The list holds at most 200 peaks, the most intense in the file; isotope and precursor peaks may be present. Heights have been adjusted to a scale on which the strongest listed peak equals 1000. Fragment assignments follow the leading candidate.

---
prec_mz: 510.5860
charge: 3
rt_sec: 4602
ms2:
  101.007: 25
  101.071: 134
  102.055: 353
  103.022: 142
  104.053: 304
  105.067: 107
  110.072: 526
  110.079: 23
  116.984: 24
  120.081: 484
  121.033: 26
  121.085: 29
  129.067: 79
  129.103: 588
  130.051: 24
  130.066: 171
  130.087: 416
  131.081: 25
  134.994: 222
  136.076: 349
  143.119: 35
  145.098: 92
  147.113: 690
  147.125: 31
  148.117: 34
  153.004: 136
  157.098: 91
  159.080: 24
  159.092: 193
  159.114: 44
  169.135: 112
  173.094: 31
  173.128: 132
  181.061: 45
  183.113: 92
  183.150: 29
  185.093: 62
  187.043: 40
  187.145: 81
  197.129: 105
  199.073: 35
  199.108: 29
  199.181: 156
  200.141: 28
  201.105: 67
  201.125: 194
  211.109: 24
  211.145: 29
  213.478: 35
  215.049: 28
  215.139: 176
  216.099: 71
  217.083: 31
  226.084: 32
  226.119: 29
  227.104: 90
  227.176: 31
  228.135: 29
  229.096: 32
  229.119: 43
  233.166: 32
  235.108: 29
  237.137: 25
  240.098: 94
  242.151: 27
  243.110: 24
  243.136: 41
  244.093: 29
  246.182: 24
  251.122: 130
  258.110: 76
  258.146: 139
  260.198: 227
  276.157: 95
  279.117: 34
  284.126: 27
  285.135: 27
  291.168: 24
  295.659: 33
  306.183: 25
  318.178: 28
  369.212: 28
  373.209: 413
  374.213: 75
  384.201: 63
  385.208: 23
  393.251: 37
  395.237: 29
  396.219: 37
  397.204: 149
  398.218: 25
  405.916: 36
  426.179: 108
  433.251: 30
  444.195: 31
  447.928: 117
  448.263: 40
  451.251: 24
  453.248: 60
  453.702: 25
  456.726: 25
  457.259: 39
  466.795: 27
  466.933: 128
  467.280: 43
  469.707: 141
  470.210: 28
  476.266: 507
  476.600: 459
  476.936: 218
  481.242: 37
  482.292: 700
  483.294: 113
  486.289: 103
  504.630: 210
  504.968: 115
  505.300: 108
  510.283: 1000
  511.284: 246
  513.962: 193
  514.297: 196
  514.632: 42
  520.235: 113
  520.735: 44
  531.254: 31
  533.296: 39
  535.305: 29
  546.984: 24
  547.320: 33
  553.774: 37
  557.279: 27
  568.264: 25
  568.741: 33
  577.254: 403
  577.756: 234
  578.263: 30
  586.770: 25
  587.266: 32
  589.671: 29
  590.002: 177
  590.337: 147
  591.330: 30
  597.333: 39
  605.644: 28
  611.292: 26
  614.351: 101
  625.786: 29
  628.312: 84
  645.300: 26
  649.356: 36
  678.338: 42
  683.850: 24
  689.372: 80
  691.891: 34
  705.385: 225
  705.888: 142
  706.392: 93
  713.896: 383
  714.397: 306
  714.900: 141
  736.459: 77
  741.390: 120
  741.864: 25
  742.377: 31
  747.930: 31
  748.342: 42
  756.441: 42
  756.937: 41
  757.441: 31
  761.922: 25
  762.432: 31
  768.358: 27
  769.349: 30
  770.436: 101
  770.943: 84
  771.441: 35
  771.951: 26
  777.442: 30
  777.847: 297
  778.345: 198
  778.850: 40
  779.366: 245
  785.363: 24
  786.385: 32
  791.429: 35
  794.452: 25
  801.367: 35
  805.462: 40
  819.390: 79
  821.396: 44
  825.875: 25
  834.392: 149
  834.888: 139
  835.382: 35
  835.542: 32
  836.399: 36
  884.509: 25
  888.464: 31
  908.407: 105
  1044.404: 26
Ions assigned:
Q immonium	101.07
a1	102.06
M immonium	104.05
y1-H2O	129.10
y2-NH3(2+)	130.07
y1-NH3	130.09
y1	147.11
y1 iso1	148.12
W immonium	159.09
b2-H2O	240.10
b2	258.11
y2-H2O	258.15
y2	276.16
y3	373.21
y3 iso1	374.21
b3-H2O	426.18
b3	444.20
y4	486.29
b4	557.28
y5-NH3	597.33
y5	614.35
y10-NH3(2+)	628.31
b6	785.36
Best match: EQWLNNMQIPEK
Confidence: high, 99%
Chemical formula: C67H104N18O21S
Precursor error: +1.1 ppm
Bond coverage: 9 of 11
Order taken from the database: E1-Q2
Apparently also in the isolation window: MFIFYGNK (2+), giving b2 279.12, y3 318.18, y4 481.24, y6 741.39, y7 888.46

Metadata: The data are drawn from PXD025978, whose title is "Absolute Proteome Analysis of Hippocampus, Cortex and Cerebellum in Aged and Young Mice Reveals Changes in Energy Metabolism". Organism of origin: Mus musculus. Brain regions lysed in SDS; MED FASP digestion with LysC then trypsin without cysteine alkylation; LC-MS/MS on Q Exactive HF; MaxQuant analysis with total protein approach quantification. Sample details: strain: C57BL/10J; extract: SDS lysate, MED FASP LysC and trypsin digest. The digesting enzyme was trypsin. The instrument in this experiment was Q Exactive HF; ions were fragmented by HCD.